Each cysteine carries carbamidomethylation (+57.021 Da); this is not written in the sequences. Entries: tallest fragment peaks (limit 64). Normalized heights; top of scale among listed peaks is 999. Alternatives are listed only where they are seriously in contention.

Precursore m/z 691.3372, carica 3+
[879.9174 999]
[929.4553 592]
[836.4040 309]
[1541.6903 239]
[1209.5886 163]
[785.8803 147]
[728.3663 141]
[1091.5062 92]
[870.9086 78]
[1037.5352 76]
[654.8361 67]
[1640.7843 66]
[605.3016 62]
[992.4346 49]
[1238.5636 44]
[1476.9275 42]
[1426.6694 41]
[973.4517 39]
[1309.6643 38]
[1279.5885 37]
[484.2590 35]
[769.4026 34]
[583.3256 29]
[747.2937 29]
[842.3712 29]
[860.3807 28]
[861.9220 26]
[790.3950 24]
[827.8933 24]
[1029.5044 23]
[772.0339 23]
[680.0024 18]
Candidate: DVVSTDFVGDNRSSIFDAK, 90%
Mods: none
Molecular formula: C89H138N24O33
Theoretical neutral mass: 2070.9858 Da
Precursor error: +1.9 ppm
Bonds covered: 8 of 18
Neutral mass: 2070.990 Da
Termini: one end was not made by the enzyme
Order not fixed by the main ion series: D1-V2, G9-D10, N11-K19
Assignments: 1037.5352 = y9, 1209.5886 = y11, 605.3016 = y11++, 654.8361 = y12++, 728.3663 = y13++, 785.8803 = y14++, 836.4040 = y15++, 879.9174 = y16++, 929.4553 = y17++, 827.8933 = y15-NH3++, 870.9086 = y16-H2O++

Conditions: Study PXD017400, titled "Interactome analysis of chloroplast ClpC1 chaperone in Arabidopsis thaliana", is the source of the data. Taxon: Arabidopsis thaliana. Sample details: material: rosette leaf, StrepTactin affinity eluate. The proteins had been digested by trypsin. Acquisition was done on Q Exactive.